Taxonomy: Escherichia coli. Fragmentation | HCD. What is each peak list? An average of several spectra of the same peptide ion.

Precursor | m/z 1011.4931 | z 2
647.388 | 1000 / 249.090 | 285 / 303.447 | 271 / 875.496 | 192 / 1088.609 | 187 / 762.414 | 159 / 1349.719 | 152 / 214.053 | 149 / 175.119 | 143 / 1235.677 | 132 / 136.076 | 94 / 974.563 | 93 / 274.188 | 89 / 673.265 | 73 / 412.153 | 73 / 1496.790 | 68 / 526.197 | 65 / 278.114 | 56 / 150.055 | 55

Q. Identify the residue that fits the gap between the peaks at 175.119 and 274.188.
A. A residue mass of 99.068, that of valine (V), matches the observed gap of 99.069.

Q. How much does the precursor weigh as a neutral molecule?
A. Neutral mass = 2 × (m/z − 1.00728) = 2020.972 Da.

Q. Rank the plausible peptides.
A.
  TM(ox)YNFNFNVLDPYIVR (0.99)

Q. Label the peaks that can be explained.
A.
647.388: y5
249.090: b2
875.496: y7
1088.609: y9
762.414: y6
1349.719: y11
175.119: y1
1235.677: y10
136.076: Imm-Y
974.563: y8
274.188: y2
673.265: b5
412.153: b3
1496.790: y12
526.197: b4
278.114: YN internal

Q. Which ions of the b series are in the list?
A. b2, b3, b4 and b5.

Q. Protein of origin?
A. Intermembrane phospholipid transport system lipoprotein MlaA (mlaA, P76506), residues 38 to 53.

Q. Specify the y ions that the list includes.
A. y1, y2, y5, y6, y7, y8, y9, y10, y11 and y12.

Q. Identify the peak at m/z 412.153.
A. The identity of the m/z 412.153 peak is b3: the first 3 residues (TMY), charge 1+.